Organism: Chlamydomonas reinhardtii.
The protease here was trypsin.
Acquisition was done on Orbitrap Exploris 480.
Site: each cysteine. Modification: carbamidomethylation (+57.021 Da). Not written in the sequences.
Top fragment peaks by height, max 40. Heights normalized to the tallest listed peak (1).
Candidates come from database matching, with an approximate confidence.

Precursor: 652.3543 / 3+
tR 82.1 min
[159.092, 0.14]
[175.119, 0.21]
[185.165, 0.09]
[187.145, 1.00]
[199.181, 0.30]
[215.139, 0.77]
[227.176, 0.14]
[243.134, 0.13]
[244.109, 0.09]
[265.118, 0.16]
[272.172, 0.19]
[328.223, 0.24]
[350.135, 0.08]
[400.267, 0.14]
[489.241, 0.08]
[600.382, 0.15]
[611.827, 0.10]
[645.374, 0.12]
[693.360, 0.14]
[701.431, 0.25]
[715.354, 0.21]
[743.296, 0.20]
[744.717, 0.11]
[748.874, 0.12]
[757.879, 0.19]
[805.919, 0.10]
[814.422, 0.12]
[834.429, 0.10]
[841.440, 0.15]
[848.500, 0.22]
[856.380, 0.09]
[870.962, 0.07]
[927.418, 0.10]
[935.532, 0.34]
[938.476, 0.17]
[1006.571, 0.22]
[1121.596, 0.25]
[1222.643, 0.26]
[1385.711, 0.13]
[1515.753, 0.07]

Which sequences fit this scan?
TLLIEYTDASFTTVKPR
Confidence: 99%

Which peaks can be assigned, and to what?
175.12 y1; 187.15 a2; 199.18 int(LL-CO); 215.14 b2; 227.18 int(LL); 243.13 int(IE); 265.12 int(YT); 272.17 y2; 328.22 b3; 400.27 y3; 600.38 y5; 611.83 y11^2; 693.36 y12^2; 701.43 y6; 748.87 y13-H2O^2; 757.88 y13^2; 814.42 y14^2; 848.50 y7; 870.96 y15^2; 935.53 y8; 1006.57 y9; 1121.60 y10; 1222.64 y11; 1385.71 y12

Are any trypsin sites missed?
None were missed.

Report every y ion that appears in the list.
y1, y2, y3, y5, y6, y7, y8, y9, y10, y11, y12, y13, y14 and y15.

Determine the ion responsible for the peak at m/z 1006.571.
m/z 1006.571 is y9: the last 9 residues (ASFTTVKPR), charge 1+.